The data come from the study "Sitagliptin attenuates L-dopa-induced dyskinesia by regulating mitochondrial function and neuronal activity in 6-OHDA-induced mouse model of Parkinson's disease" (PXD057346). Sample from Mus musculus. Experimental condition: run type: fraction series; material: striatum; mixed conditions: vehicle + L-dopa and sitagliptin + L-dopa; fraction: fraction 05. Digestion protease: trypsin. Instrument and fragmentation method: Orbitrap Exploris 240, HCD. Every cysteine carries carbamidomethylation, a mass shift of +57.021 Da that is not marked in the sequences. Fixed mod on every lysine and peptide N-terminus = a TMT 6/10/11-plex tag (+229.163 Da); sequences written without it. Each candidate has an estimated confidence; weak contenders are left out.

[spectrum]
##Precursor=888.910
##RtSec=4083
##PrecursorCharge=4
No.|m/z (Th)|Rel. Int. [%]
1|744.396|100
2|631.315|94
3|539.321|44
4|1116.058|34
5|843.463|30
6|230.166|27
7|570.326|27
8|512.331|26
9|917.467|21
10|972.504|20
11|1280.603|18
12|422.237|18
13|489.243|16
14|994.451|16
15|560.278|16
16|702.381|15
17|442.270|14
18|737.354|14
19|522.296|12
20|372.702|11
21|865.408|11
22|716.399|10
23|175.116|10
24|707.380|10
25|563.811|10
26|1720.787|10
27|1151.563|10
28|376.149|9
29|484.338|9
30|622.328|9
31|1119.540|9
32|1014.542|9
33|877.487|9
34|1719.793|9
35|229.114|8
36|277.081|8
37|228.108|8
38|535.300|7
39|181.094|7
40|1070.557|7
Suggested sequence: GTFSDQELDAQSLDDEDDSLQHAVHPALNR [0.90]
Modifications: only the fixed ones
Theoretical neutral mass: 3551.6604 Da
Share of listed intensity explained: 20%
Bonds covered: 10 of 29
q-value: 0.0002
Protein match: SLAIN motif-containing protein 2 (Slain2, Q8CI08)
Species: Mus musculus
Residues the ladder does not order: G1-F3, L8-Q21, A23-V24, P26-N29
Peak annotations:
mz,ion
175.116,y1
230.166,tag ion
535.300,b3
570.326,y5
622.328,b4
707.380,y6
737.354,b5
865.408,b6
877.487,y8
994.451,b7
1014.542,y9